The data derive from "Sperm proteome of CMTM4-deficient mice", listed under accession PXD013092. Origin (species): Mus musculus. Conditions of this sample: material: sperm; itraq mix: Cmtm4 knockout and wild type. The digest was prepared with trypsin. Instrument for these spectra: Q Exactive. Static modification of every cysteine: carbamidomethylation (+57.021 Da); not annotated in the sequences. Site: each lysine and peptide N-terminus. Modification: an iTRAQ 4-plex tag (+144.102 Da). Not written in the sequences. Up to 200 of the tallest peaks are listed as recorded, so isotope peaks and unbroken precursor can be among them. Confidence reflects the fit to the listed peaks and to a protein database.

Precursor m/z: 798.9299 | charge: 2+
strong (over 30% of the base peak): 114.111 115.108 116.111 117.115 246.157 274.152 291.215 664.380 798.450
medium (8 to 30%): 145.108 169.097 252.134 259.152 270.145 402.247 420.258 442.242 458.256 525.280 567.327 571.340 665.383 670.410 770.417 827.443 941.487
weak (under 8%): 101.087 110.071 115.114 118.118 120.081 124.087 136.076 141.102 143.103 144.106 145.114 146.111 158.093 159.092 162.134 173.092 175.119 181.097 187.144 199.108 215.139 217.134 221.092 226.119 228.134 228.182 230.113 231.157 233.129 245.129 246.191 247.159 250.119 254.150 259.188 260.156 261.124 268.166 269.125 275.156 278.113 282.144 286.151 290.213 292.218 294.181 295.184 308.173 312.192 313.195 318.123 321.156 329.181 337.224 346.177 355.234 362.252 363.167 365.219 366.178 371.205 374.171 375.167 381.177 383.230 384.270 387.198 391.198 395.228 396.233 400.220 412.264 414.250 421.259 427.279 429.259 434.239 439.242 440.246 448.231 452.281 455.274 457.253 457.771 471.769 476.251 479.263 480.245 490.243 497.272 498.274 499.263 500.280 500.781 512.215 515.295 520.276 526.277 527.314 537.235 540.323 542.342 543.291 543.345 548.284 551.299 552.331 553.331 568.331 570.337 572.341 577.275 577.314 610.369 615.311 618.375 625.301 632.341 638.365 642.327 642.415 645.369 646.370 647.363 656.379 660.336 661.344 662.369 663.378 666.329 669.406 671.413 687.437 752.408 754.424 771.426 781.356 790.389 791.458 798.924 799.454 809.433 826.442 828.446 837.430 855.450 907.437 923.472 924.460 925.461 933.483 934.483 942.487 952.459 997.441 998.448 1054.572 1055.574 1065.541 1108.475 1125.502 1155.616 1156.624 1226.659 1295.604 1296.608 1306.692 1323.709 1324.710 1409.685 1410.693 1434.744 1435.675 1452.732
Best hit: EPATINYPFEK (prob. 99%)
PTMs: only the fixed ones
Theoretical neutral mass: 1595.8439 Da
Mass error: +0.8 ppm
Backbone bonds with an ion: 10 of 10
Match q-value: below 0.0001
Species: Mus musculus
Residues the ladder does not order: none
Peak labels: 291.22 = y1 | 420.26 = y2 | 567.33 = y3 | 664.38 = y4 | 827.44 = y5 | 941.49 = y6 | 1054.57 = y7 | 1155.62 = y8 | 1226.66 = y9 | 1323.71 = y10 | 274.15 = b1 | 371.21 = b2 | 442.24 = b3 | 543.29 = b4 | 656.38 = b5 | 770.42 = b6 | 933.48 = b7 | 402.25 = y2-H2O | 646.37 = y4-H2O | 809.43 = y5-H2O | 923.47 = y6-H2O | 924.46 = y6-NH3 | 1306.69 = y10-NH3 | 525.28 = b4-H2O | 638.37 = b5-H2O | 752.41 = b6-H2O | 246.16 = a1 | 414.25 = a3 | 515.30 = a4 | 141.10 = int(PA-CO) | 169.10 = int(PA) | 173.09 = int(AT) | 187.14 = int(TI-CO) | 215.14 = int(TI) | 217.13 = int(PF-CO) | 228.13 = int(IN) | 233.13 = int(YP-CO) | 245.13 = int(PF) | 250.12 = int(NY-CO) | 252.13 = int(PAT-H2O) | 261.12 = int(YP) | 270.15 = int(PAT) | 278.11 = int(NY) | 329.18 = int(TIN) | 374.17 = int(PFE) | 375.17 = int(NYP) | 383.23 = int(PATI) | 391.20 = int(INY) | 400.22 = int(ATIN) | 497.27 = int(PATIN) | 537.24 = int(YPFE) | 660.34 = int(PATINY) | 120.08 = imm. F | 136.08 = imm. Y | 145.11 = tag ion | 114.11 = reporter ion | 115.11 = reporter ion | 115.11 = reporter ion | 116.11 = reporter ion | 117.12 = reporter ion | 118.12 = reporter ion iso1 | 146.11 = tag ion iso1 | 247.16 = a1 iso1 | 275.16 = b1 iso1 | 292.22 = y1 iso1 | 421.26 = y2 iso1 | 498.27 = int(PATIN) iso1 | 568.33 = y3 iso1 | 661.34 = int(PATINY) iso1 | 665.38 = y4 iso1 | 771.43 = b6 iso1 | 828.45 = y5 iso1 | 925.46 = y6-NH3 iso1 | 934.48 = b7 iso1 | 942.49 = y6 iso1 | 1055.57 = y7 iso1 | 1156.62 = y8 iso1 | 1324.71 = y10 iso1